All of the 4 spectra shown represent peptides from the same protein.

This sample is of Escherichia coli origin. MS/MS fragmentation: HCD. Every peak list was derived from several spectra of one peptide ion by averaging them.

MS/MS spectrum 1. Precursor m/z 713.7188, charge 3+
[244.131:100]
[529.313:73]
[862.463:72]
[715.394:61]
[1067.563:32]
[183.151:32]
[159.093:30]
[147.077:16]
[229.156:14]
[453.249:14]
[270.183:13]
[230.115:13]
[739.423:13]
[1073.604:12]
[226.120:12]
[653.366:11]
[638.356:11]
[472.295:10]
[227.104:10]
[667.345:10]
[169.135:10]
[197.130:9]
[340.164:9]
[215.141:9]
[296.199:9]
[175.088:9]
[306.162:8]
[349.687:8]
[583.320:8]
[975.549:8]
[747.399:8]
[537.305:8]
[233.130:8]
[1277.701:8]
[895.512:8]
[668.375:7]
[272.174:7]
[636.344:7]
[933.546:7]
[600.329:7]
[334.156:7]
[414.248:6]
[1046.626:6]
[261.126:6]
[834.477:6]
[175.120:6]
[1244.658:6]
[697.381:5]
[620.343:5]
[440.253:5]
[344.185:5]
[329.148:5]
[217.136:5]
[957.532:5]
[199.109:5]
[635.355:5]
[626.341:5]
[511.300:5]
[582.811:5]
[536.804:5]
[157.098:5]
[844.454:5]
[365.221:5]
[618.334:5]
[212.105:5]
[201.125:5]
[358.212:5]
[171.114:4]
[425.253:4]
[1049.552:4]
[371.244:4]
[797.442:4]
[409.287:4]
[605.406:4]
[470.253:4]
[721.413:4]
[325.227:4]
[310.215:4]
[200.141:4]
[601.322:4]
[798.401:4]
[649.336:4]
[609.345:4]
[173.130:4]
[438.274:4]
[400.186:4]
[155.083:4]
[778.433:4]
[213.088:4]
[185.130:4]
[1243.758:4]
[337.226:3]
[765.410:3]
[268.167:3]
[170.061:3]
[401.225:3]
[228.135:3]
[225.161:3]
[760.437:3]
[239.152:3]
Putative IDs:
  VGLMGPLAGVGDPIFWGTVRP, probability 99%
Ions assigned: 272.174 y2; 371.244 y3; 472.295 y4; 529.313 y5; 715.394 y6; 862.463 y7; 975.549 y8; 536.804 y9++; 1244.658 y11; 157.098 b2; 270.183 b3; 401.225 b4; 739.423 b8; 895.512 b10; 1067.563 b12; 1277.701 b14; 228.135 y4-NH3++; 511.300 y5-H2O; 697.381 y6-H2O; 349.687 y6-NH3++; 844.454 y7-H2O; 957.532 y8-H2O; 721.413 b8-H2O; 778.433 b9-H2O; 1049.552 b12-H2O; 155.083 GP internal; 171.114 GL internal; 173.130 TV-CO internal; 185.130 LA internal; 201.125 TV internal; 213.088 DP internal; 268.167 GPL internal; 306.162 FW-CO internal; 329.148 GVGD internal; 334.156 FW internal; 358.212 PIF internal; 414.248 GTVR internal; 438.274 PLAGV internal; 601.322 PIFWG internal; 159.093 W immonium

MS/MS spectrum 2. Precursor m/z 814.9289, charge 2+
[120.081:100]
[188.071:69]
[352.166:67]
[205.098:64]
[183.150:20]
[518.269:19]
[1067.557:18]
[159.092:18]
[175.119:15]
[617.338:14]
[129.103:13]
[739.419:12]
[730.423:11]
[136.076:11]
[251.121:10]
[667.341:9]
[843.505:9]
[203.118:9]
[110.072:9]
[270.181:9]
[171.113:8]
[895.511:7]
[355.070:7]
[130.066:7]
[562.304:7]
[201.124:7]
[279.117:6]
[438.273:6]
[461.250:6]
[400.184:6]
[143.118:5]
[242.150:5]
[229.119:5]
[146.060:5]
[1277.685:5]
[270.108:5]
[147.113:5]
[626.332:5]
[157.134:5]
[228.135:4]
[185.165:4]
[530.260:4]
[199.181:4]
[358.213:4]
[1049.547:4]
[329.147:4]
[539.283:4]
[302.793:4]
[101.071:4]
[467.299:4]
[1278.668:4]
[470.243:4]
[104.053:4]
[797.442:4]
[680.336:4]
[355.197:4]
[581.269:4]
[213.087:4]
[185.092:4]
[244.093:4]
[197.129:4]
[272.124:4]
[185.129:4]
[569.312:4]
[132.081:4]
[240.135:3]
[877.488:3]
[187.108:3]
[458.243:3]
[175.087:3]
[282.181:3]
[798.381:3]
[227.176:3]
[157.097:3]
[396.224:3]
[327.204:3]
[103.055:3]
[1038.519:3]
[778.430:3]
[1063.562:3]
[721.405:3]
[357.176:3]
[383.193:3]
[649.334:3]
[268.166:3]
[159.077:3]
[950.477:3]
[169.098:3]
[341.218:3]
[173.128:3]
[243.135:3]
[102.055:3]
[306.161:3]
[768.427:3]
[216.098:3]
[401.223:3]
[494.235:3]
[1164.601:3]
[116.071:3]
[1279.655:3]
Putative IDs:
  VGLMGPLAGVGDPIFW, probability 99%
Ions assigned: 205.098 y1; 352.166 y2; 562.304 y4; 157.097 b2; 270.181 b3; 401.223 b4; 458.243 b5; 739.419 b8; 895.511 b10; 1067.557 b12; 1164.601 b13; 1277.685 b14; 721.405 b8-H2O; 778.430 b9-H2O; 1049.547 b12-H2O; 129.103 a2; 143.118 GL-CO internal; 157.134 LA-CO internal; 171.113 GL internal; 185.092 DP-CO internal; 185.129 LA internal; 213.087 DP internal; 228.135 AGV internal; 242.150 LAG internal; 268.166 GPL internal; 270.108 GDP internal; 272.124 VGD internal; 282.181 PLA internal; 329.147 GVGD internal; 341.218 LAGV internal; 358.213 PIF internal; 383.193 GDPI internal; 438.273 PLAGV internal; 104.053 M immonium; 120.081 F immonium; 159.092 W immonium; 1278.668 b14 M+1; 1279.655 b14 M+2

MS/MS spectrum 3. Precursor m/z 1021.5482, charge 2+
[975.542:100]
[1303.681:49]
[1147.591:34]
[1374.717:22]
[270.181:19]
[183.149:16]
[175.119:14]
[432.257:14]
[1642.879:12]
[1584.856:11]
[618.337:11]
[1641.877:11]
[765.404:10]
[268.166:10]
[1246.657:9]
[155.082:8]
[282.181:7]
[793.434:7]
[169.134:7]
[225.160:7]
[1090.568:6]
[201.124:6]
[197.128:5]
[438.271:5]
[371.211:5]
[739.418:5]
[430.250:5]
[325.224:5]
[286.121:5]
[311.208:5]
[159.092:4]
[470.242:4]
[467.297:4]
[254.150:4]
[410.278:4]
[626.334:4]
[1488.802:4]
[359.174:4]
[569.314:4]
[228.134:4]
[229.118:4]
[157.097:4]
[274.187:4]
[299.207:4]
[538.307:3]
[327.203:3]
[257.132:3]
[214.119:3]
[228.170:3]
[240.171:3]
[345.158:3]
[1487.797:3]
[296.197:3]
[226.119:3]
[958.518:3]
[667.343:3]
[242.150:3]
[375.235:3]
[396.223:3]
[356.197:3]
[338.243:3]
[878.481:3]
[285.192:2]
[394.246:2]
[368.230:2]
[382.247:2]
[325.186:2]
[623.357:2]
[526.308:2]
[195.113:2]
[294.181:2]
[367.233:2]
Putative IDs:
  VGLMGPLAGVGDPIFWGTVR, probability 99%
Ions assigned: 175.119 y1; 274.187 y2; 375.235 y3; 432.257 y4; 618.337 y5; 765.404 y6; 878.481 y7; 975.542 y8; 1090.568 y9; 1147.591 y10; 1246.657 y11; 1303.681 y12; 1374.717 y13; 1487.797 y14; 1584.856 y15; 1641.877 y16; 157.097 b2; 270.181 b3; 739.418 b8; 958.518 y8-NH3; 155.082 GP internal; 201.124 TV internal; 214.119 GVG internal; 228.134 AGV internal; 242.150 LAG internal; 268.166 GPL internal; 282.181 PLA internal; 286.121 MGP internal; 345.158 WGT internal; 359.174 GLMG internal; 438.271 PLAGV internal; 159.092 W immonium; 1488.802 y14 M+1; 1642.879 y16 M+1

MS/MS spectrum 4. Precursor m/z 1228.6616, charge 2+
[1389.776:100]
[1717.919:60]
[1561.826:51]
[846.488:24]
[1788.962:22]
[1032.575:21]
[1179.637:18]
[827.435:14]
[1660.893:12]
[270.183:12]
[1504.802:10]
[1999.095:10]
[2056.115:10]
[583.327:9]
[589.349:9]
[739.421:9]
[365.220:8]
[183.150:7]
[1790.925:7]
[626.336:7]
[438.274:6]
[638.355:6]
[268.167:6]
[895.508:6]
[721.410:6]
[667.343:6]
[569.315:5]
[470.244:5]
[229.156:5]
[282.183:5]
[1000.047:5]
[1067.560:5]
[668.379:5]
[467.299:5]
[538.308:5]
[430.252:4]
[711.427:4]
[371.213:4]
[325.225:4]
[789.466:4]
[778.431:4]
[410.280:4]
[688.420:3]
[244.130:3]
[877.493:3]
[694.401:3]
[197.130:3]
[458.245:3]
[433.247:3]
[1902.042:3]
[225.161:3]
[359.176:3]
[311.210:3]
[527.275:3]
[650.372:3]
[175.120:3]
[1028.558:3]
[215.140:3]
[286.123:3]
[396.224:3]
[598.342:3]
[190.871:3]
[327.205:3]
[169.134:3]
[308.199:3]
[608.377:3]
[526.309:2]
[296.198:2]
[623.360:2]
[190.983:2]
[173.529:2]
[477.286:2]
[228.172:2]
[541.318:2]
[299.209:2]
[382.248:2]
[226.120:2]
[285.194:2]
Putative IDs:
  VGLMGPLAGVGDPIFWGTVRPVFA, probability 99%
Ions assigned: 433.247 y4; 589.349 y5; 688.420 y6; 789.466 y7; 846.488 y8; 1032.575 y9; 1179.637 y10; 1389.776 y12; 1504.802 y13; 1561.826 y14; 1660.893 y15; 1717.919 y16; 1788.962 y17; 1902.042 y18; 1999.095 y19; 1000.047 y19++; 2056.115 y20; 1028.558 y20++; 270.183 b3; 458.245 b5; 668.379 b7; 739.421 b8; 895.508 b10; 1067.560 b12; 650.372 b7-H2O; 721.410 b8-H2O; 778.431 b9-H2O; 877.493 b10-H2O; 430.252 a5; 711.427 a8; 169.134 PV-CO internal; 197.130 PV internal; 268.167 GPL internal; 282.183 PLA internal; 286.123 MGP internal; 359.176 GLMG internal; 438.274 PLAGV internal

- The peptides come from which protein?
  PTS system mannose-specific EIID component (manZ, P69805).

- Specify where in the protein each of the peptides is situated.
  VGLMGPLAGVGDPIFW (109-124), VGLMGPLAGVGDPIFWGTVR (109-128), VGLMGPLAGVGDPIFWGTVRP (109-129), VGLMGPLAGVGDPIFWGTVRPVFA (109-132).

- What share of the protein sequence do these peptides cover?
  Of 283 residues, they cover 24 (8%).